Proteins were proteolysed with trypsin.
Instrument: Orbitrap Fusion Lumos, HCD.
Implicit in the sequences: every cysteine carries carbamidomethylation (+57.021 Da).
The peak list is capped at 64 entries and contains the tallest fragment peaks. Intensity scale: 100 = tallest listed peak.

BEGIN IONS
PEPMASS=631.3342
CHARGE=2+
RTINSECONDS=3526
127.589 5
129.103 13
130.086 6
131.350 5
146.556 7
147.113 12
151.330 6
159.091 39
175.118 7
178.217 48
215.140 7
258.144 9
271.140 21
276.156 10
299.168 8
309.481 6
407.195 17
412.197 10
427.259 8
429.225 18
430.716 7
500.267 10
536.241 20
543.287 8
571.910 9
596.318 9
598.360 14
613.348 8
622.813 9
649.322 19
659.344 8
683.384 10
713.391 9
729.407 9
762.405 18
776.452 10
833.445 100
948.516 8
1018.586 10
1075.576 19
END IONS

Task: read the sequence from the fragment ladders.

The uncharged mass of the precursor at m/z 631.3342 (2+) is 1260.654 Da.

From a start of water plus a proton (19.018), the y ions read from the C-terminal end:
y1 147.113: +128.095 = K
y2 276.156: +129.043 = E
y3 407.195: +131.039 = M
y4 536.241: +129.046 = E
y5 649.322: +113.081 = L/I
y6 762.405: +113.083 = L/I
y7 833.445: +71.040 = A
y? 1075.576: +242.131 = a gap that could be E + L/I, or K + N
Interval from the last y ion to the full peptide (MH+): 186.09 = W

Starting from a proton (1.007), the b series reads from the N-terminus:
b? 429.225: +428.218 = an open gap
b? 500.267: +71.042 = A
b? 613.348: +113.081 = L/I

Sequence with mass gaps: W[gap 242.131]ALLEMEK. I and L are not distinguished.

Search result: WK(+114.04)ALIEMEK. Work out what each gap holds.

- K(+114.04): calculated 242.138, observed 242.131
The peptide's calculated mass is 1260.654 Da.

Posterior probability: 0.99
Ion assignments: 147.113 -> y1, 276.156 -> y2, 407.195 -> y3, 536.241 -> y4, 649.322 -> y5, 762.405 -> y6, 833.445 -> y7, 1075.576 -> y8, 429.225 -> b2, 500.267 -> b3, 613.348 -> b4, 129.103 -> y1-H2O, 130.086 -> y1-NH3, 258.144 -> y2-H2O, 412.197 -> b2-NH3, 596.318 -> b4-NH3, 622.813 -> prec-NH3^2+, 159.091 -> imm. W